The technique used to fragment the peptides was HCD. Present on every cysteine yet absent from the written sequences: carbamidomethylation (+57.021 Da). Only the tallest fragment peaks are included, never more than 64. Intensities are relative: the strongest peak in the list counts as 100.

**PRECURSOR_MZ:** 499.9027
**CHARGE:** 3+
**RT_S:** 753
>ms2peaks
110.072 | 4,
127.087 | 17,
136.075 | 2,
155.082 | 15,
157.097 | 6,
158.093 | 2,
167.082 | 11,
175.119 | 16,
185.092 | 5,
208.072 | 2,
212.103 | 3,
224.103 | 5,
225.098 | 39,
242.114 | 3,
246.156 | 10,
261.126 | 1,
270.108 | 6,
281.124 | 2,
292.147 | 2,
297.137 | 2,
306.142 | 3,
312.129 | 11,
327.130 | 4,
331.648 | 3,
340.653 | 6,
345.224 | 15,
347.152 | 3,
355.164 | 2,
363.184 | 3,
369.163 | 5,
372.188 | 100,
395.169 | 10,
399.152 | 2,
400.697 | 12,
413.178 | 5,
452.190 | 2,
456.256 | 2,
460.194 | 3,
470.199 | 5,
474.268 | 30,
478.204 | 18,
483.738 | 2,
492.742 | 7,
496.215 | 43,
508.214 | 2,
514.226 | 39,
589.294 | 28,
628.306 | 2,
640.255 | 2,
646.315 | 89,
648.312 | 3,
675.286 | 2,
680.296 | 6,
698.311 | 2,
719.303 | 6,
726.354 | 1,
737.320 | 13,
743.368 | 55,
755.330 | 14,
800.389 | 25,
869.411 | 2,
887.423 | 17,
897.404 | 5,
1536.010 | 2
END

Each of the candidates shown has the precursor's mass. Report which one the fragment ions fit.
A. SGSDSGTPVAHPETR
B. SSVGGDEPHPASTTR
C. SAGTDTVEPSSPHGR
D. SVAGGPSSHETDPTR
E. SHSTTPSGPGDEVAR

(E)

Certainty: 99%
Ions assigned:
| m/z | ion |
|---|---|
| 110.072 | imm(H) |
| 127.087 | int(GP-28) |
| 155.082 | int(GP) |
| 157.097 | int(PS-28) |
| 158.093 | y1-17 |
| 167.082 | int(PS-18) |
| 175.119 | y1 |
| 185.092 | int(PS) |
| 212.103 | int(GPG) |
| 224.103 | int(PSG-18) |
| 225.098 | b2 |
| 242.114 | int(PSG) |
| 246.156 | y2 |
| 270.108 | int(PGD) |
| 297.137 | b6-18^2 |
| 306.142 | b6^2 |
| 312.129 | b3 |
| 327.130 | int(GPGD) |
| 340.653 | b7-18^2 |
| 345.224 | y3 |
| 363.184 | y7-18^2 |
| 369.163 | b8-18^2 |
| 372.188 | y7^2 |
| 395.169 | b4-18 |
| 399.152 | int(PGDE) |
| 400.697 | y8^2 |
| 413.178 | b4 |
| 456.256 | y4-18 |
| 474.268 | y4 |
| 483.738 | y10-18^2 |
| 492.742 | y10^2 |
| 496.215 | b5-18 |
| 514.226 | b5 |
| 589.294 | y5 |
| 628.306 | y6-18 |
| 646.315 | y6 |
| 680.296 | b7-18 |
| 698.311 | b7 |
| 737.320 | b8-18 |
| 743.368 | y7 |
| 755.330 | b8 |
| 800.389 | y8 |
| 869.411 | y9-18 |
| 887.423 | y9 |